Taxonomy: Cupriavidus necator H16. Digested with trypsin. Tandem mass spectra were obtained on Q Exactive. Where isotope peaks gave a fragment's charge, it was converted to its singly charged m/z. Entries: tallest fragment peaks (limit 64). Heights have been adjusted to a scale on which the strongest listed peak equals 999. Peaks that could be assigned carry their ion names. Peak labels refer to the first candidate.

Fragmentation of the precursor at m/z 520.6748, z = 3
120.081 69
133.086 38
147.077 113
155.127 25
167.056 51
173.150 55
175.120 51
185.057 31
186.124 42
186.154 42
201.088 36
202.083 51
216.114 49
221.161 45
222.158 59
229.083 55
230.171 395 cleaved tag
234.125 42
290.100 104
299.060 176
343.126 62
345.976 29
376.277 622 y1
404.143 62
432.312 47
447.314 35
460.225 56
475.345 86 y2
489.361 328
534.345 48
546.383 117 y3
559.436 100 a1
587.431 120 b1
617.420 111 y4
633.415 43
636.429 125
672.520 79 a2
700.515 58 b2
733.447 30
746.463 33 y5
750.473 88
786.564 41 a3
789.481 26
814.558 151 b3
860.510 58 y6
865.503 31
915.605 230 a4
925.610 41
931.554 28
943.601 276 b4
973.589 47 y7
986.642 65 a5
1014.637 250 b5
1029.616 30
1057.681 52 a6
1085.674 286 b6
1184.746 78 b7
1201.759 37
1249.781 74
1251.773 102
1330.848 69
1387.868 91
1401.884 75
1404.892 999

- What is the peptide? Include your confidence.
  {"(tmt)-K(tmt)LNEAAVK(tmt)": "confident, 99%"}

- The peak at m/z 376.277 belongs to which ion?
  Identity of m/z 376.277: y1 - the last residue (K), charge 1+.

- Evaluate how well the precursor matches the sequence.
  From the calculated m/z, 520.6744, an error of +0.7 ppm follows.